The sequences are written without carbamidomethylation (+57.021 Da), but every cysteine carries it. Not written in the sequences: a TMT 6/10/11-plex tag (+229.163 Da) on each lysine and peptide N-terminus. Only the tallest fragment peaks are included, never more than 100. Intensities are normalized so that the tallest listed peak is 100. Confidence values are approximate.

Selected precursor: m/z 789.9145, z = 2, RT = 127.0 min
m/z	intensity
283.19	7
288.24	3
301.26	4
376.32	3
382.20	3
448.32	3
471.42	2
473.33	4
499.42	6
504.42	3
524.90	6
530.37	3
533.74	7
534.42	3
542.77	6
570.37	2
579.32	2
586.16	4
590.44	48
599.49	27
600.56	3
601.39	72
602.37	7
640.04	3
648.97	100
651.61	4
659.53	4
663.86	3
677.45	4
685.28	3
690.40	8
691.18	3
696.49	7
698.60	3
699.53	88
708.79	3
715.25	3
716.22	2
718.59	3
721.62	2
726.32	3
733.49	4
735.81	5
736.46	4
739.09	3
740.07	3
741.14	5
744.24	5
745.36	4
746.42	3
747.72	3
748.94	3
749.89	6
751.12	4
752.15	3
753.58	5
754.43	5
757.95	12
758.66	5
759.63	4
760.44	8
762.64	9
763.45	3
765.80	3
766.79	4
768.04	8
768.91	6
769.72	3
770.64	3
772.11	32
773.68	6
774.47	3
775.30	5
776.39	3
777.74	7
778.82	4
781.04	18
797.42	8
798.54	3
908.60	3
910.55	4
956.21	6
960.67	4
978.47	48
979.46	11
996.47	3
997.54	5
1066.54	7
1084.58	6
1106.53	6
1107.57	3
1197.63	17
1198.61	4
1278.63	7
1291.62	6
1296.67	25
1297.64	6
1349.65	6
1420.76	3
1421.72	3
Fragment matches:
y2: 283.19
y3: 382.20
y9: 978.47
y11: 1106.53
b1: 301.26
b3: 473.33
b4: 530.37
b5: 601.39
b8: 910.55
b9: 997.54
b10: 1084.58
b11: 1197.63
b12: 1296.67
b10-H2O: 1066.54
prec-H2O++: 781.04
b5 isotope: 602.37
y11 isotope: 1107.57
b11 isotope: 1198.61
b12 isotope: 1297.64
Putative peptide: ATAGAPPDSSLVTY - 0.99
Elemental formula: C67[13C]4H112N15[15N]O24
Calculated monoisotopic mass: 1577.8140 Da
Error: +0.3 ppm
Taxon: Mus musculus
Precursor neutral mass: 1577.814 Da
Termini: one end was not made by the enzyme
Residues whose order the peaks leave open: T2-A3, P6-D8, T13-Y14

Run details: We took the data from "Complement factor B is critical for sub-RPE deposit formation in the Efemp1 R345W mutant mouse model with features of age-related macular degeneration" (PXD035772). In terms of species, the sample is from Mus musculus. The enzyme used for digestion was trypsin. Spectra were acquired by CID fragmentation; the instrument was Orbitrap Fusion Lumos. The fragment scans are low resolution (about ±0.5 m/z).